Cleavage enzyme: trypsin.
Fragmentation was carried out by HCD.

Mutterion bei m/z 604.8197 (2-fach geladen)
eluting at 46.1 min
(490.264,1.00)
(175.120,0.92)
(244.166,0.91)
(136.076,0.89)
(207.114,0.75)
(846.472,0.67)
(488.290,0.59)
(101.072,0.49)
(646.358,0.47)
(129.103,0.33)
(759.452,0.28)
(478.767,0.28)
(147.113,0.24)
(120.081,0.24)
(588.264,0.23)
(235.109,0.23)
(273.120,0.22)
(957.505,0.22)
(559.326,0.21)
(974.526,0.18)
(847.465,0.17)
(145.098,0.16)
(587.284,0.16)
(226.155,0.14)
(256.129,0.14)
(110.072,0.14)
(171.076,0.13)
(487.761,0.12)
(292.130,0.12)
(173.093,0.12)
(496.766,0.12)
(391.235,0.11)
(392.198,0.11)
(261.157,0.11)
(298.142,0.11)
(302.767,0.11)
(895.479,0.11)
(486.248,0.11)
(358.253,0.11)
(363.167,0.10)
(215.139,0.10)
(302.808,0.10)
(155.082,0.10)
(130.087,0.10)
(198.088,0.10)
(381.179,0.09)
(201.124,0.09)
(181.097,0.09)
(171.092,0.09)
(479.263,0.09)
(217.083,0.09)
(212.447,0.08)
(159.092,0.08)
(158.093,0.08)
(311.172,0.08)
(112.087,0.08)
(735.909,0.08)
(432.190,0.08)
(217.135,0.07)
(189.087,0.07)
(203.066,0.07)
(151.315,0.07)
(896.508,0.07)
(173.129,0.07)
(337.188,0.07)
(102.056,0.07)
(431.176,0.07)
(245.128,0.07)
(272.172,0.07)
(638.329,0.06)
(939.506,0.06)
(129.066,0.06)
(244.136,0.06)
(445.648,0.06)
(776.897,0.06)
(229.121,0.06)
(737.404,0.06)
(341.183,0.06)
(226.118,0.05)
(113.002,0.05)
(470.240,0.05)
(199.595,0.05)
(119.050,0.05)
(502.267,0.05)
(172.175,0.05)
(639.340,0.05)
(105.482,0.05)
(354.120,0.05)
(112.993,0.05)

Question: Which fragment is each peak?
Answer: 147.11 is y1, 244.17 is y2, 391.24 is y3, 488.29 is y4, 559.33 is y5, 646.36 is y6, 759.45 is y7, 846.47 is y8, 974.53 is y9, 235.11 is b2, 363.17 is b3, 129.10 is y1-H2O, 130.09 is y1-NH3, 226.16 is y2-H2O, 957.51 is y9-NH3, 478.77 is y9-H2O 2+, 479.26 is y9-NH3 2+, 432.19 is b4-H2O, 207.11 is a2, 173.13 is internal-SL-CO, 201.12 is internal-SL, 217.14 is internal-PF-CO, 245.13 is internal-PF, 256.13 is internal-SAP, 292.13 is internal-YQ, 101.07 is Q immonium, 120.08 is F immonium, 136.08 is Y immonium

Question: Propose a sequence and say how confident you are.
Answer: AYQSLSAPFPK (99%)